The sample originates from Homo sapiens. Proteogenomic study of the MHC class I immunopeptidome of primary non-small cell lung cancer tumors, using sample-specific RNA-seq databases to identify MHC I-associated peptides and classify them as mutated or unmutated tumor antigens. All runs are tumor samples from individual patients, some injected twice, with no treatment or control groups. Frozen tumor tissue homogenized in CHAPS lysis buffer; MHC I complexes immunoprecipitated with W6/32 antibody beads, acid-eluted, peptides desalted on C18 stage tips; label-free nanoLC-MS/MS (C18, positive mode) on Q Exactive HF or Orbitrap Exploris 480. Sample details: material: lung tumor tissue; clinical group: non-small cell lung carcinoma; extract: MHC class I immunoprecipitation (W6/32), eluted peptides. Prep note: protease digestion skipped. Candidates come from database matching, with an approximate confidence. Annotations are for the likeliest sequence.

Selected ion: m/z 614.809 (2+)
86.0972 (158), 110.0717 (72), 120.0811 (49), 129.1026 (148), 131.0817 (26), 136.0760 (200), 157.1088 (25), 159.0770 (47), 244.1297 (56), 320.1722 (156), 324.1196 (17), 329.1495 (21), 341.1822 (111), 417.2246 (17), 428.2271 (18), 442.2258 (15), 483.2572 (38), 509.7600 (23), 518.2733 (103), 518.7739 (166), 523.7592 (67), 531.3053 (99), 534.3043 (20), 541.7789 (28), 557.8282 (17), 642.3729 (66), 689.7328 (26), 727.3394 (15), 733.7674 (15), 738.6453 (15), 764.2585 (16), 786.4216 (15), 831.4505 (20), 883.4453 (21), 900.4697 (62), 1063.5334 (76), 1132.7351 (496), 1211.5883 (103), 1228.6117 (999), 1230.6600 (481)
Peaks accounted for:
immonium F: 120.0811
immonium Y: 136.0760
b2: 320.1722
y2: 329.1495
b3: 417.2246
b8-17(2+): 442.2258
b9-17(2+): 523.7592
b5: 642.3729
b7: 786.4216
b8-17: 883.4453
b8: 900.4697
b9: 1063.5334
parent: 1228.6117
Ranking:
* RYPPKSGNYF - 99%
Modified residues: none
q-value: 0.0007
Species: Homo sapiens
Neutral mass: 1227.603 Da
Order taken from the database: R1-Y2, P4-K5, S6-G7